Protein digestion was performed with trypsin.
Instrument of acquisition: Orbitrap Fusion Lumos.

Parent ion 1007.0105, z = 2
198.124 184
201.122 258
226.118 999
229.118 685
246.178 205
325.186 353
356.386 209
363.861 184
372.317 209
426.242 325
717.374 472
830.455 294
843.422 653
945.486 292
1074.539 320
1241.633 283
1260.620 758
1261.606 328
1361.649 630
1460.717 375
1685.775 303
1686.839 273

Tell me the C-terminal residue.
Lysine, i.e. K.

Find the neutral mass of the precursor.
The neutral mass is 2012.006 Da, from (m/z − 1.00728) × 2.

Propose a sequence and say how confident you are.
VEVPQVTWEDIGGLEDVK
Est. probability: 99%

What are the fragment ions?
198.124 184 internal-PQ-CO
201.122 258 a2+
226.118 999 internal-PQ
229.118 685 b2+
246.178 205 y2+
325.186 353 internal-VPQ
356.386 209 n/a
363.861 184 n/a
372.317 209 n/a
426.242 325 n/a
717.374 472 y7+
830.455 294 y8+
843.422 653 y15++
945.486 292 y9+
1074.539 320 y10+
1241.633 283 n/a
1260.620 758 y11+
1261.606 328 n/a
1361.649 630 y12+
1460.717 375 y13+
1685.775 303 n/a
1686.839 273 n/a

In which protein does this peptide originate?
Transitional endoplasmic reticulum ATPase (VCP, P55072), residues 469 to 486.

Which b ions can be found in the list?
b2.

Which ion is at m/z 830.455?
Peak at m/z 830.455, assigned y8+: the last 8 residues (IGGLEDVK), charge 1+.

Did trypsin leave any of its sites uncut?
No missed cleavages.